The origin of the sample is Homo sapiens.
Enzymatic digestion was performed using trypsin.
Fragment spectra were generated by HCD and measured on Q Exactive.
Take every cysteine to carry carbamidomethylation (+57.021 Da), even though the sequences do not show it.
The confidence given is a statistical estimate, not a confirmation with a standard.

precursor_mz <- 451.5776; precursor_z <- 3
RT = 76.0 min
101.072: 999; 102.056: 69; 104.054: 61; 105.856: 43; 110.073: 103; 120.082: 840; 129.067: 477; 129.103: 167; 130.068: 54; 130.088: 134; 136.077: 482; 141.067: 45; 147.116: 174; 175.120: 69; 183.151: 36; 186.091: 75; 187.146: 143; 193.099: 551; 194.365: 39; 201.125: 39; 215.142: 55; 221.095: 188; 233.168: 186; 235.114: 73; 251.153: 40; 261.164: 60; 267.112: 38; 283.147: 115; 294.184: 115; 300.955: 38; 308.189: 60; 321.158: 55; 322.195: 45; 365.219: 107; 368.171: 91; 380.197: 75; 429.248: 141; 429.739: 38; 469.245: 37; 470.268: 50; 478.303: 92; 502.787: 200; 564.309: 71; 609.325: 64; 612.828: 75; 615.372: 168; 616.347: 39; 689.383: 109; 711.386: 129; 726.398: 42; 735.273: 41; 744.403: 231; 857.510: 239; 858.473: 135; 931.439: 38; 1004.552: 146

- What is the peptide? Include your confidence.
  1. GAGYFLEHLAFK 99%

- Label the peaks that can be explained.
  {"a(2)": 101.072, "immonium E": 102.056, "immonium H": 110.073, "immonium F": 120.082, "b(2)": 129.067, "y(1)-H2O": 129.103, "y(1)-NH3": 130.088, "immonium Y": 136.077, "y(1)": 147.116, "b(3)": 186.091, "GY-CO internal": 193.099, "GY internal": 221.095, "FL-CO internal": 233.168, "HL internal": 251.153, "FL internal": 261.164, "EH internal": 267.112, "y(2)": 294.184, "y(5) 2+": 308.189, "y(3)": 365.219, "LEH internal": 380.197, "y(7) 2+": 429.248, "y(4)": 478.303, "y(8) 2+": 502.787, "y(10) 2+": 612.828, "y(5)": 615.372, "y(6)-H2O": 726.398, "y(6)": 744.403, "y(7)": 857.510, "y(8)": 1004.552}

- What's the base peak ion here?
  The ion observed at m/z 101.072 is a(2). It represents the first 2 residues (GA), charge 1+, minus CO.

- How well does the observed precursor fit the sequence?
  m/z calculated: 451.5714. Resulting error: +13.7 ppm.

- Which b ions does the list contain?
  b2 and b3.